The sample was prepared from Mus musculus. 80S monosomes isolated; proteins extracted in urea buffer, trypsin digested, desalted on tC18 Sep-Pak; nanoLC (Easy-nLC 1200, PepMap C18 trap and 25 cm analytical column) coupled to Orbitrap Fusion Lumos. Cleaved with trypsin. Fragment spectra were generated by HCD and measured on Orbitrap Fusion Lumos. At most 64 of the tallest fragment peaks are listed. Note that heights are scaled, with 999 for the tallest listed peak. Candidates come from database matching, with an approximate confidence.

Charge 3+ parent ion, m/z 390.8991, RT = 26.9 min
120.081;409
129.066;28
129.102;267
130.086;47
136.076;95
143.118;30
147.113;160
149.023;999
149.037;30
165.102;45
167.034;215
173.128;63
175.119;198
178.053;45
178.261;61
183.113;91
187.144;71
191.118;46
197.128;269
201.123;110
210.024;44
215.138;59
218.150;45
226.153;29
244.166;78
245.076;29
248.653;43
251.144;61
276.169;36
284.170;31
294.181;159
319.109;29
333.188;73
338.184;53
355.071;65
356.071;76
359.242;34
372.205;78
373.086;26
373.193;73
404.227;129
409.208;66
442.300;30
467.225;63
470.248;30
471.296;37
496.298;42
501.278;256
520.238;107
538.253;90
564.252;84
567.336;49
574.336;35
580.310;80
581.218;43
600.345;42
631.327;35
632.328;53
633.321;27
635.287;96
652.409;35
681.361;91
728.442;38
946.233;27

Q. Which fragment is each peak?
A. [(175.119, "y1"), (201.123, "a2"), (251.144, "y5^2"), (276.169, "y2"), (333.188, "y3"), (404.227, "y4"), (501.278, "y5"), (600.345, "y6"), (652.409, "b6-H2O"), (728.442, "y7")]

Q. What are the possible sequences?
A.
- EVTIKVPAGTR [very strong]

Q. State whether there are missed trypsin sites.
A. The peptide has 1, after K5.